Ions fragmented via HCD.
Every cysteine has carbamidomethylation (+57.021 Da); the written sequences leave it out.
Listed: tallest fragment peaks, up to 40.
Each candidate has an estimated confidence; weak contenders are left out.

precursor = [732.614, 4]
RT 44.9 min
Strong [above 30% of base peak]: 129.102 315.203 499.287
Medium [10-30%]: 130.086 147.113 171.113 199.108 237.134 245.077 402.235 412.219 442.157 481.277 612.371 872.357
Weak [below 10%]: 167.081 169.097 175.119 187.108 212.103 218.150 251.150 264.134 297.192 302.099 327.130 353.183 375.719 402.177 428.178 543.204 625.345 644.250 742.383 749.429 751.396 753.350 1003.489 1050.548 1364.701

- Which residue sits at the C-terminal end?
  Lysine, written K.

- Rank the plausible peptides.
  {"TPNDDTLDEGVGLVHSNIATEHIPSPAK": "near certain, 99%"}

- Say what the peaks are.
  - 147.113: y1
- 218.150: y2
- 315.203: y3
- 402.235: y4
- 499.287: y5
- 612.371: y6
- 749.429: y7
- 1050.548: y10
- 751.396: y14++
- 199.108: b2
- 428.178: b4
- 543.204: b5
- 644.250: b6
- 872.357: b8
- 129.102: y1-H2O
- 130.086: y1-NH3
- 297.192: y3-H2O
- 481.277: y5-H2O
- 742.383: y14-H2O++
- 171.113: a2
- 169.097: internal PA
- 212.103: internal PN
- 237.134: internal VH
- 245.077: internal DE
- 251.150: internal HI
- 302.099: internal DEG
- 327.130: internal PND
- 353.183: internal PSPA
- 442.157: internal PNDD